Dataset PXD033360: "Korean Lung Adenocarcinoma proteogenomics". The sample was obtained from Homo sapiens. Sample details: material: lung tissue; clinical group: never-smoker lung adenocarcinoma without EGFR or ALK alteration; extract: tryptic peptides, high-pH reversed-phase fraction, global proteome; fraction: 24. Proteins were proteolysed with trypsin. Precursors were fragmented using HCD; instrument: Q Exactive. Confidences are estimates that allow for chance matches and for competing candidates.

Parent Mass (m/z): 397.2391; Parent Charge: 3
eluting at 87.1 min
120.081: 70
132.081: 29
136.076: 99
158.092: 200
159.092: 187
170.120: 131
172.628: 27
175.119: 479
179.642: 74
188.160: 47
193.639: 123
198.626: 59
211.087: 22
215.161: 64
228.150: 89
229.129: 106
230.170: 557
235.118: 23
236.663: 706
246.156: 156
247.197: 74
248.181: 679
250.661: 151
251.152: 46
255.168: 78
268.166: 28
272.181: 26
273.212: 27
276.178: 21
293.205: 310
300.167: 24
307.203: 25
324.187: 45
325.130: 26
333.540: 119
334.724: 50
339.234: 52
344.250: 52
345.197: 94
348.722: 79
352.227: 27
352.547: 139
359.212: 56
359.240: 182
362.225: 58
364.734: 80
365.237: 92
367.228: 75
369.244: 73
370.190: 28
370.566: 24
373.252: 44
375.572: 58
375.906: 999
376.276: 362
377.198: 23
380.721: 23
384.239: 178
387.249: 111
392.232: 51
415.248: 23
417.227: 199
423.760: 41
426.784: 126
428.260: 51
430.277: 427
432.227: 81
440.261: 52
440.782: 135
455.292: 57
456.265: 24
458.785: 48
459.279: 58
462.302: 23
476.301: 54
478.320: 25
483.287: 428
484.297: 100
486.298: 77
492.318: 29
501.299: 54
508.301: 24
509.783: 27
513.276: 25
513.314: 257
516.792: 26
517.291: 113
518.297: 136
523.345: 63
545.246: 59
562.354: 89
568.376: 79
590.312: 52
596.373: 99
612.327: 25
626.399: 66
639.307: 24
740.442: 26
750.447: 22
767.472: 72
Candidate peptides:
1. [TMT6plex]-RNLM[Oxidation]ALAR 99%
Molecular formula: C47[13C]4H93N16[15N]O13S
Precursor mass error: -0.8 ppm
Intensity explained: 39%
Cleavages seen: 7 of 7
Observed mass: 1188.695 Da
Order not fixed by the main ion series: none
Assigned peaks: 158.092 (y1-NH3+); 175.119 (y1+); 193.639 (b1++); 229.129 (y2-NH3+); 230.170 (whole tag); 246.156 (y2+); 250.661 (b2++); 307.203 (b3++); 359.240 (y3+); 375.906 (p-CH4SO+++); 380.721 (b4++); 430.277 (y4+); 483.287 (b2-NH3+); 508.301 (b7++); 513.314 (y5-CH4SO+); 596.373 (b3-NH3+); 626.399 (y6-CH4SO+); 740.442 (y7-CH4SO+); 767.472 (b5-CH4SO+)